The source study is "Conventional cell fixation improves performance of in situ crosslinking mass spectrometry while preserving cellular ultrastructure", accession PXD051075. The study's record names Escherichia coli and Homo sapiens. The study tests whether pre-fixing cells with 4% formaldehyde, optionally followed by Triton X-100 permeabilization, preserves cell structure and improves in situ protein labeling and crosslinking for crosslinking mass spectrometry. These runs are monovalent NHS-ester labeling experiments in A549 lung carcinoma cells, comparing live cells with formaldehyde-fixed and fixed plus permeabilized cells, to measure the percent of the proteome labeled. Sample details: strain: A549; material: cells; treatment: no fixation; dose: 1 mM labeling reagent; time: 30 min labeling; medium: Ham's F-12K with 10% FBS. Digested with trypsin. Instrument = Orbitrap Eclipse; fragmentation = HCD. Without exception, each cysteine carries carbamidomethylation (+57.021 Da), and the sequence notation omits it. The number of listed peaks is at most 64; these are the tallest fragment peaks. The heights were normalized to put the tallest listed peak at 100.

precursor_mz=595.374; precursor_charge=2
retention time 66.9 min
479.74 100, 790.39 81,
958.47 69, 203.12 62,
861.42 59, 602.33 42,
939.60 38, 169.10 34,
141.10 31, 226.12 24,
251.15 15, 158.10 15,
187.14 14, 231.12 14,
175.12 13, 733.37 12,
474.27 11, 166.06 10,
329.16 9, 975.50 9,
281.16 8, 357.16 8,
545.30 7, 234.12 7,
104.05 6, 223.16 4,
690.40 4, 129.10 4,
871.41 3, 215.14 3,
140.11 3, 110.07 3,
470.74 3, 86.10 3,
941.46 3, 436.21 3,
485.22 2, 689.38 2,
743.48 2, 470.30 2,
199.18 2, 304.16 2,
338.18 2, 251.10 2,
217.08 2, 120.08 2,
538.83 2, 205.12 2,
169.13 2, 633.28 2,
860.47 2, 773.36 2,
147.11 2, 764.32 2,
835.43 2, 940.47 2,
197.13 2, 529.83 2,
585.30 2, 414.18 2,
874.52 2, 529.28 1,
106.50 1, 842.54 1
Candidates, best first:
  IHPVASK[Propionyl]LLR [0.40]
Neutral mass: 1188.733 Da
Assigned peaks:
imm L/I 86.10
imm H 110.07
y1 175.12
a2 223.16
b2 251.15
y8^2+ 470.30
y9-H2O^2+ 529.83
y9^2+ 538.83
y6 743.48
y7 842.54
y8 939.60